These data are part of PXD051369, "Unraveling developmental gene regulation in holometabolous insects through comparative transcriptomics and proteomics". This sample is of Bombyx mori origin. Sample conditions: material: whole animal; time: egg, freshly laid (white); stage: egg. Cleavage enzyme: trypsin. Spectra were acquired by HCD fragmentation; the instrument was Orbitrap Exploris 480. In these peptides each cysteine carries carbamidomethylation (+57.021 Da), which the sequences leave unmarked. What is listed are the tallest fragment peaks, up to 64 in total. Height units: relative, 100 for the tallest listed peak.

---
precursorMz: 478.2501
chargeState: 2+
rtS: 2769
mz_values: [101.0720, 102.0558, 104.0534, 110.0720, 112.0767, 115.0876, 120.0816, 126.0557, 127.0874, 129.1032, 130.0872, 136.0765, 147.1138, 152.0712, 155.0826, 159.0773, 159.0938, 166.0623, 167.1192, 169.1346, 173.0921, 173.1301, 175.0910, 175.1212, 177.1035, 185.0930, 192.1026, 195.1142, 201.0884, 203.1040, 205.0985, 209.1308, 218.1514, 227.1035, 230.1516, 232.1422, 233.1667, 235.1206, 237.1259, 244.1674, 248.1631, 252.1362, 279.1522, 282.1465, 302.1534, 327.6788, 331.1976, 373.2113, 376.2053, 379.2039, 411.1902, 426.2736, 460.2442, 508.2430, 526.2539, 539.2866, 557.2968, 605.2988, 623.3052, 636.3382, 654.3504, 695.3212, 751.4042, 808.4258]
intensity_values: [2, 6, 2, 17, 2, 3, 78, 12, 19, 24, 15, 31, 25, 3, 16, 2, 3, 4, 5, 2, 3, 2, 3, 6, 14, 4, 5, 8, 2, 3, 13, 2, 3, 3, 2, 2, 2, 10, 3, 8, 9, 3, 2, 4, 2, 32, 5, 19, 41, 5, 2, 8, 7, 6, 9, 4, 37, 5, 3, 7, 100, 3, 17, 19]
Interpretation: FGPPPSPEK [very high, 99%]
Modified residues: none
Elemental formula: C45H66N10O13
Intensity explained: 75%
Cleavages seen: 7 of 8
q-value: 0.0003
Protein: TROVE domain-containing protein (A0A8R1WIG7)
Organism: Bombyx mori
Measured neutral mass: 954.486 Da
Order not shown by the fragments: P7-E8
Marked peaks:
654.3504,y6
120.0816,imm F
376.2053,y7^2
557.2968,y5
327.6788,y6^2
147.1138,y1
129.1032,y1-18
808.4258,y8
127.0874,internal GP-28
373.2113,y3
751.4042,y7
155.0826,internal GP
130.0872,y1-17
177.1035,a2
205.0985,b2
195.1142,internal PP
460.2442,y4
636.3382,y6-18
508.2430,internal PPSPE
102.0558,imm E
605.2988,internal PPPSPE
167.1192,internal PP-28
282.1465,internal PPS
185.0930,internal PS
539.2866,y5-18
227.1035,internal PE
252.1362,internal GPP
279.1522,y5^2
411.1902,internal PSPE
302.1534,b3